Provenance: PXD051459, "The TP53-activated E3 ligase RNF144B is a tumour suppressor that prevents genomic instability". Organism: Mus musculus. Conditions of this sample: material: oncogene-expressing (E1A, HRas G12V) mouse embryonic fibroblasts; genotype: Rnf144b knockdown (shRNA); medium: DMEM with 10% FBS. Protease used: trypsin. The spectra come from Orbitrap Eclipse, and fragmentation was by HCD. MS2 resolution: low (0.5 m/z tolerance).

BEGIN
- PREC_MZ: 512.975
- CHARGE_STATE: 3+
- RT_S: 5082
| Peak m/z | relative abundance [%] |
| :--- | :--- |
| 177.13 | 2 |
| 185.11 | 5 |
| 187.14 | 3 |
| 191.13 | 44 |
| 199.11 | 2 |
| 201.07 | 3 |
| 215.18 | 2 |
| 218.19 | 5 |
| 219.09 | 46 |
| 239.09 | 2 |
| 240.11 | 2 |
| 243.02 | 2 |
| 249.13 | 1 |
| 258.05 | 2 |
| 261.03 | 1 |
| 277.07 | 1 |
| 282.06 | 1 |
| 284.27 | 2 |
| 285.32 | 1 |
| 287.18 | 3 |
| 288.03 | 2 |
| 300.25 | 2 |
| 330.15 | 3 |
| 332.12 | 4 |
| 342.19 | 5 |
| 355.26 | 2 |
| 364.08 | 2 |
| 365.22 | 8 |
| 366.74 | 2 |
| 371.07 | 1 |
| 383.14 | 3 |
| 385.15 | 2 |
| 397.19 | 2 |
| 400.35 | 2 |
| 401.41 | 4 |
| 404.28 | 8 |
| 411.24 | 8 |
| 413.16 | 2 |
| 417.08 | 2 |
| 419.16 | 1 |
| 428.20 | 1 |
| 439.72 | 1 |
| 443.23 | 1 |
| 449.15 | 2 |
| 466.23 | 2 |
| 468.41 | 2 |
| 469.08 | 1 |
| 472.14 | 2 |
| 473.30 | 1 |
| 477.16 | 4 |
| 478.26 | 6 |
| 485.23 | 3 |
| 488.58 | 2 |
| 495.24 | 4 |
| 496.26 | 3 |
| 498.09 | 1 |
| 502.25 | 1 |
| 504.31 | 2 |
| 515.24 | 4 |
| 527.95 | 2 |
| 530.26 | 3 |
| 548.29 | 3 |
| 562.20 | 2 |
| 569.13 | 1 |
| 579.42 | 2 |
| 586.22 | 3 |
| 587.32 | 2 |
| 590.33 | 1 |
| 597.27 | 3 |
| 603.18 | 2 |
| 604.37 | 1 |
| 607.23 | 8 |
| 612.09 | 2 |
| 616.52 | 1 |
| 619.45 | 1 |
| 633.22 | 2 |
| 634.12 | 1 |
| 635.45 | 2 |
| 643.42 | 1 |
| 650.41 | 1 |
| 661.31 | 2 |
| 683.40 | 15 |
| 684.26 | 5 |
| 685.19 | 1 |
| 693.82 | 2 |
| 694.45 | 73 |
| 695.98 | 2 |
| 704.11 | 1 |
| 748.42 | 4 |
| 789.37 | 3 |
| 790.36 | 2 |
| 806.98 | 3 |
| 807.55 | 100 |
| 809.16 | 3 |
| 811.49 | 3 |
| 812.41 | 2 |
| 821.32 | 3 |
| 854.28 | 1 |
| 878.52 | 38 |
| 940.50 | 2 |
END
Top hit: ALVVTLEQPANLLR
Chance of being right: 90%
Modified residues: none
Share of listed intensity explained: 10%
Cleavages seen: 8 of 13
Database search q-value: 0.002
Species: Mus musculus
Specificity: one end was not made by the enzyme
Ion assignments: 683.40 y6, 365.22 b4-H2O, 185.11 b2, 684.26 y6 13C, 515.24 y4, 401.41 y3, 597.27 b6, 811.49 y7, 586.22 y5, 284.27 b3, 940.50 y8